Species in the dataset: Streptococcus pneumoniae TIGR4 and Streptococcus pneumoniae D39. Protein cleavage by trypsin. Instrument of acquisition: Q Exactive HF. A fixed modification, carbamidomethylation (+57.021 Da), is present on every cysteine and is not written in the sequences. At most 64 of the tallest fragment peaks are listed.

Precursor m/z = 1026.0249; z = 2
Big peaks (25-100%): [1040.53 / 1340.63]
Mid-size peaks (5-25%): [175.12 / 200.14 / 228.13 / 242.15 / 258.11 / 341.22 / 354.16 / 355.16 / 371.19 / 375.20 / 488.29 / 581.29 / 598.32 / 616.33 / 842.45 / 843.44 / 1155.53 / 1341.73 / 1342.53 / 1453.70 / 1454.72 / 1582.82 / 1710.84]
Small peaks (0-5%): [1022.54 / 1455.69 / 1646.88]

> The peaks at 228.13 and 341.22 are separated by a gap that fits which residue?
The observed gap, 113.09, agrees with the residue mass of leucine or isoleucine (L/I), 113.08.

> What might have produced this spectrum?
NLLQELGQDPTPEQIAER, probability 99%

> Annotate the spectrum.
175.12	y1
200.14	a2
228.13	b2
242.15	int. LQ
258.11	int. QE
341.22	b3
371.19	int. LQE
375.20	y3
488.29	y4
581.29	b5-NH3
598.32	b5
616.33	y5
842.45	y7
1022.54	y9-H2O
1040.53	y9
1340.63	y12
1453.70	y13
1710.84	y15

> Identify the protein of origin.
RNA polymerase sigma factor SigA (sigA, P0A4I9, Streptococcus pneumoniae), residues 225 to 242.